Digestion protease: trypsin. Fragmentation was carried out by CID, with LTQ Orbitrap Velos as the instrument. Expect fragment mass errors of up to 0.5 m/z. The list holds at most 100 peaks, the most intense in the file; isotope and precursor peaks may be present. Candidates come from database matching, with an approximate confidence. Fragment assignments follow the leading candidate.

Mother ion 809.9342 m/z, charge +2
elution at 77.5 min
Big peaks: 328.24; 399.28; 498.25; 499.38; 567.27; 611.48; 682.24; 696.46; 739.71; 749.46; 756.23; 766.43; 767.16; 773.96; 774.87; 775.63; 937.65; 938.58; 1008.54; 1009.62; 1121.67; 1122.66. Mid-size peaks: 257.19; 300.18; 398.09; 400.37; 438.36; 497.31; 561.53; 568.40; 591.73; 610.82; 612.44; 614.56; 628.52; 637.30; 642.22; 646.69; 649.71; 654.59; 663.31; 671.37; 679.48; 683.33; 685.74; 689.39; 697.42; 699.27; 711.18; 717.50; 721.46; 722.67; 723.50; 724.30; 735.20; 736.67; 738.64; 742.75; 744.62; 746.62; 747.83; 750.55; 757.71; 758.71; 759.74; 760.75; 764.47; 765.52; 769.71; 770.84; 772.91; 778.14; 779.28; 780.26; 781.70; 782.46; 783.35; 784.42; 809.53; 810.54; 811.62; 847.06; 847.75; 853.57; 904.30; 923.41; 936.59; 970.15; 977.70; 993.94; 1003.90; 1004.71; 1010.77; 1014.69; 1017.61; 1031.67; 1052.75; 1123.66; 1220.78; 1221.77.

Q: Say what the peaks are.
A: y9 1008.54; b4 399.28; b3 328.24; b7 or y13^2 682.24; y10 1121.67; b5 498.25; y9+i 1009.62; y8 937.65; b6 611.48; y10+i 1122.66; y8+i 938.58; y6 696.46; y5 567.27; y11 1220.78; b2 257.19; y4 438.36; b4+i 400.37; y11+i 1221.77; b10 1052.75; b6+i 612.44; y10^2 561.53; a3 300.18

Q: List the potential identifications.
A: (+42.01)-VDAAVLAKLEEGYAK
Match probability: 0.99

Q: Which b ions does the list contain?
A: b2, b3, b4, b5, b6 and b10.

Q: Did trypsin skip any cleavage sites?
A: The enzyme failed to cut after K8, giving a count of 1.

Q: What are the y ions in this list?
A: y4, y5, y6, y8, y9, y10 and y11.

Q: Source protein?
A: Arginine kinase 1 (Argk1, P48610), residues 2 to 16 (not unique: other genes encoding it, 1).